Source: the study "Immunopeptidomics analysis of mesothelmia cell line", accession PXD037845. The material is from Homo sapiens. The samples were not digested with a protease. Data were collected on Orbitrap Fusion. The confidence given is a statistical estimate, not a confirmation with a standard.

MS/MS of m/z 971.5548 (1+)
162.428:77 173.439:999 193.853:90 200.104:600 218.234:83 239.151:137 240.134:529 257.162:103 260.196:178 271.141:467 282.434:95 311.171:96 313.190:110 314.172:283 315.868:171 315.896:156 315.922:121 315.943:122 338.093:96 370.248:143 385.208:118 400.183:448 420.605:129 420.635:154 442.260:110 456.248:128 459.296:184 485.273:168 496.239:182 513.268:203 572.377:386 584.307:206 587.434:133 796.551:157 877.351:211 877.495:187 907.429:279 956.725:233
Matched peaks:
260.20: y2
459.30: y4
572.38: y5
200.10: b2
271.14: b3
400.18: b4
513.27: b5
584.31: b6
370.25: y3-18
496.24: b5-17
485.27: a5
313.19: int LAQ
314.17: int AEL
385.21: int AELA
Putative peptide: AQAELAQKL
How sure: 99%
Calculated mass: 970.5447 Da; Precursor error: +2.9 ppm; Explained intensity: 44%; Bond coverage: 6 of 8; Protein match: NEDD4-binding protein 3 (N4BP3, O15049); Observed mass: 970.548 Da; Order not shown by the fragments: A1-Q2, K8-L9